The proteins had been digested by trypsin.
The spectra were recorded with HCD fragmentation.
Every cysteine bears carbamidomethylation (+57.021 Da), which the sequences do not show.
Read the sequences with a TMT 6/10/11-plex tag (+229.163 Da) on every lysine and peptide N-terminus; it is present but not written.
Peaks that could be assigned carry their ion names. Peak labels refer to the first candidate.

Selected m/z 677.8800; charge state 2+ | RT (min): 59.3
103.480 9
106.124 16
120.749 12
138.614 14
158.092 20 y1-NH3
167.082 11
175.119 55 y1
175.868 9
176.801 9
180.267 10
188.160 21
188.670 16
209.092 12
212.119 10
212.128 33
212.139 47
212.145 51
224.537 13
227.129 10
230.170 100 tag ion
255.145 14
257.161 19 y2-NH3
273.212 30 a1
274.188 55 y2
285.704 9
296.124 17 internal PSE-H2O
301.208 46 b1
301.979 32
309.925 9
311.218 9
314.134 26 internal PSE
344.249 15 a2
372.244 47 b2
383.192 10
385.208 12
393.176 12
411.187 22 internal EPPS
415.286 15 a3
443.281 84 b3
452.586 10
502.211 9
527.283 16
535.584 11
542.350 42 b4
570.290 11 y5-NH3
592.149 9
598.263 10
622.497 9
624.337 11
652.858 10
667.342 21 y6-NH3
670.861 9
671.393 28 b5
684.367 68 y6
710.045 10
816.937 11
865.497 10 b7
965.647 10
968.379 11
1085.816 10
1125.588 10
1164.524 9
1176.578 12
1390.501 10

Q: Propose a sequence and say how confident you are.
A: AAAVEPPSEVR
How sure: 99%

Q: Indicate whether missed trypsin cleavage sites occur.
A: No.

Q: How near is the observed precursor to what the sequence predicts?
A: Computed m/z 677.8800, giving -0.1 ppm error.

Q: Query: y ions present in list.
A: y1, y2 and y6.

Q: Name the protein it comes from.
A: Enhanced level of genomic instability 1 (elg1, Q86BP6), residues 778 to 788.